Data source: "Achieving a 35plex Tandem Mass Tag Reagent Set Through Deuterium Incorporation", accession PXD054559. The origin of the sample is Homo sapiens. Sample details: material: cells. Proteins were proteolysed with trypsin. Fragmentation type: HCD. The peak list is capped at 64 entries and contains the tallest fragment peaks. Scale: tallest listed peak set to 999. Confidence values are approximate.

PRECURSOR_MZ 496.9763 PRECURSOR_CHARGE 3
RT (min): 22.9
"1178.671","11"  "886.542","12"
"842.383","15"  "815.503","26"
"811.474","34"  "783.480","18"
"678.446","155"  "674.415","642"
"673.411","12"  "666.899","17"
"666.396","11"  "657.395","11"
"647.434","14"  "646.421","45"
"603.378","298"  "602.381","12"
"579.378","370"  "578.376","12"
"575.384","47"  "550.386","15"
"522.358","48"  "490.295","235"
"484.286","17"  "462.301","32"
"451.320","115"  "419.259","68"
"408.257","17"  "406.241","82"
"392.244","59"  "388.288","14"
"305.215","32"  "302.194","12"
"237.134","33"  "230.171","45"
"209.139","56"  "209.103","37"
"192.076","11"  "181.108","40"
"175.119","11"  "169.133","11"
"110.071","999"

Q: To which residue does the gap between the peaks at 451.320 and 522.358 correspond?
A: Observed difference: 71.038. Matching residue: alanine (A). Residue mass: 71.037.

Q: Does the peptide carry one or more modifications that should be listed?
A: Yep: a TMTpro tag on the N-terminus and a TMTpro tag on K9.

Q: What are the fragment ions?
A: 451.320 (y1 +K[+304.2071]), 522.358 (y2 +A), 579.378 (y3 +G), 678.446 (y4 +V), 815.503 (y5 +H), 408.257 (y5²⁺), 886.542 (y6 +A), 419.259 (b1 +[+304.2071]-N), 490.295 (b2 +A), 603.378 (b3 +L), 674.415 (b4 +A), 811.474 (b5 +H), 406.241 (b5²⁺), 484.286 (b7²⁺ +VG), 657.395 (b4-NH3), 462.301 (a2), 575.384 (a3), 646.421 (a4), 783.480 (a5), 181.108 (int. AH-CO), 209.103 (int. AH), 209.139 (int. HV-CO), 237.134 (int. HV), 110.071 (immonium H), 305.215 (tag ion)

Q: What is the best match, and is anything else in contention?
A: [+304.2071]-NALAHVGAK[+304.2071] [almost certain]

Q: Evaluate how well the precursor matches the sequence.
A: theoretical_mz=496.9763; error=+0.1 ppm.